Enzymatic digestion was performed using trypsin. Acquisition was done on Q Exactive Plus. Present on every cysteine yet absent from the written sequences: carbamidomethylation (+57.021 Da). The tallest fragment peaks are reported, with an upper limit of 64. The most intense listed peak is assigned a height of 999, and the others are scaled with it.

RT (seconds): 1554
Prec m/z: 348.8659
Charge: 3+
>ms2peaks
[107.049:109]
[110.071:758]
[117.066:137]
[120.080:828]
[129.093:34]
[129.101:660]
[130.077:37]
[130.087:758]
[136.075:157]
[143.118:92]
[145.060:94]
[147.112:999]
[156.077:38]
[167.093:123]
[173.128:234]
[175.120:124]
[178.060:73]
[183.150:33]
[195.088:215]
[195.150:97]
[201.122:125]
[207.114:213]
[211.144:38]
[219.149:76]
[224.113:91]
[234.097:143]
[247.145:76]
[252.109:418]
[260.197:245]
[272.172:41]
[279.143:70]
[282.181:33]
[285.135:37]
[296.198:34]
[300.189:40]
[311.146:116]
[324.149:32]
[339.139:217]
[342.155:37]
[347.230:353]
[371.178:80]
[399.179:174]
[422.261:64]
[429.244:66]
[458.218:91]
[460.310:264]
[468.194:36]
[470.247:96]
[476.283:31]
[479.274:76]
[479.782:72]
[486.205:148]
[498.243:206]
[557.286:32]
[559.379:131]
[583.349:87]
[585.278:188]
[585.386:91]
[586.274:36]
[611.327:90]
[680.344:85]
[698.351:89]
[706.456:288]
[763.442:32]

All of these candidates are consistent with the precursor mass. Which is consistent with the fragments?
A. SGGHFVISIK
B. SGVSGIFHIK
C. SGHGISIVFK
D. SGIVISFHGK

A; SGGHFVISIK. Count the b and y ions that match: 13 for A, 4 for B, 5 for C and 3 for D.

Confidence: secure, 99%
Fragment ions: 110.071: imm(H), 117.066: a2, 120.080: imm(F), 129.101: y1-H2O, 130.087: y1-NH3, 145.060: b2, 147.112: y1, 167.093: int. GH-CO, 173.128: int. IS-CO, 195.088: int. GH, 201.122: int. IS, 219.149: int. FV-CO, 247.145: int. FV, 252.109: int. GGH, 260.197: y2, 282.181: int. VIS-H2O, 285.135: int. HF, 300.189: int. VIS, 311.146: a4, 339.139: b4, 342.155: int. GHF, 347.230: y3, 399.179: int. GGHF, 422.261: y7(2+), 460.310: y4, 468.194: b5-H2O, 479.274: y9(2+), 486.205: b5, 559.379: y5, 585.278: b6, 680.344: b7-H2O, 698.351: b7, 706.456: y6